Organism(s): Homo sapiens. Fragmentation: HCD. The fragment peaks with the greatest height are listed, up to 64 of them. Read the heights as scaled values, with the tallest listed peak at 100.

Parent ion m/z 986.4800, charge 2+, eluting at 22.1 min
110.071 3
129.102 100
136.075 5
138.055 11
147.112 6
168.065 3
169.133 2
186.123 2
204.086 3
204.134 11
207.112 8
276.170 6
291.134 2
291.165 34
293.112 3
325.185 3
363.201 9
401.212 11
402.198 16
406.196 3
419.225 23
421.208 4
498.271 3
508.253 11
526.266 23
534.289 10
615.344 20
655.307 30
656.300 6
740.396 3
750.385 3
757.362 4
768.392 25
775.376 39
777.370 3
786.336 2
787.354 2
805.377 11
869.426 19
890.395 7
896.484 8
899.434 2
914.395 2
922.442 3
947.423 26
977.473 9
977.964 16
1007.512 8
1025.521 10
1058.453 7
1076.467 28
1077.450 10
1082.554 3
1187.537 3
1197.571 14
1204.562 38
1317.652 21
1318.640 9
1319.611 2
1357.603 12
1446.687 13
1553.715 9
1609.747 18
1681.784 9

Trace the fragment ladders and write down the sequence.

The precursor at m/z 986.4800, charge 2+, has a neutral mass of 1970.945 Da.

Take water plus a proton (19.018) as the start and read the y series from the C-terminus:
y1 147.112: +128.094 = K
y2 204.134: +57.022 = G
y3 291.165: +87.031 = S
y4 419.225: +128.060 = Q
y6 615.344: +196.119 = perhaps P + V (order unknown)
y7 775.376: +160.032 = C(+57.02)
y8 890.395: +115.019 = D
y9 947.423: +57.028 = G
y10 1076.467: +129.044 = E
y11 1204.562: +128.095 = K
y12 1317.652: +113.090 = L/I
y13 1446.687: +129.035 = E
y14 1609.747: +163.060 = Y
End of the y ladder to MH+: 362.21 = unidentified residues

For the b series, read from the N-terminus and start from a proton (1.007):
b? 363.201: +362.194 = unidentified residues
b? 526.266: +163.065 = Y
b? 655.307: +129.041 = E
b? 768.392: +113.085 = L/I
b? 896.484: +128.092 = K
b? 1025.521: +129.037 = E
b? 1082.554: +57.033 = G
b? 1197.571: +115.017 = D
b? 1357.603: +160.032 = C(+57.02)
b? 1553.715: +196.112 = perhaps P + V (order unknown)
b? 1681.784: +128.069 = Q
Gap between the last b ion and the whole peptide (MH+, less water): 272.16 = unidentified residues

Partial sequence: [362.194 Da]YELKEGDC[Carbamidomethyl][196.112 Da]QSGK. Leu and Ile weigh the same, so both are written L.

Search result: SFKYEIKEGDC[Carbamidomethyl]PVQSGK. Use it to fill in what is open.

Gap 362.194 -> SFK (362.195)
Gap 196.112 -> PV (196.121)
Whole peptide: calculated 1970.941 Da, measured 1970.945.

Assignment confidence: 0.99
Peak annotations:
- 147.112: y1
- 204.134: y2
- 291.165: y3
- 419.225: y4
- 615.344: y6
- 775.376: y7
- 890.395: y8
- 947.423: y9
- 1076.467: y10
- 1204.562: y11
- 1317.652: y12
- 1446.687: y13
- 1609.747: y14
- 805.377: y14(2+)
- 869.426: y15(2+)
- 363.201: b3
- 526.266: b4
- 655.307: b5
- 768.392: b6
- 896.484: b7
- 1025.521: b8
- 1082.554: b9
- 1197.571: b10
- 1357.603: b11
- 1553.715: b13
- 777.370: b13(2+)
- 1681.784: b14
- 129.102: y1-H2O
- 186.123: y2-H2O
- 401.212: y4-H2O
- 402.198: y4-NH3
- 757.362: y7-H2O
- 1058.453: y10-H2O
- 1187.537: y11-NH3
- 508.253: b4-H2O
- 750.385: b6-H2O
- 1007.512: b8-H2O
- 207.112: a2
- 498.271: a4
- 740.396: a6
- 977.473: prec-H2O(2+)
- 977.964: prec-NH3(2+)
- 276.170: internal FK
- 293.112: internal YE
- 325.185: internal PVQ
- 406.196: internal YEI
- 421.208: internal KYE
- 534.289: internal KYEI
- 136.075: immonium Y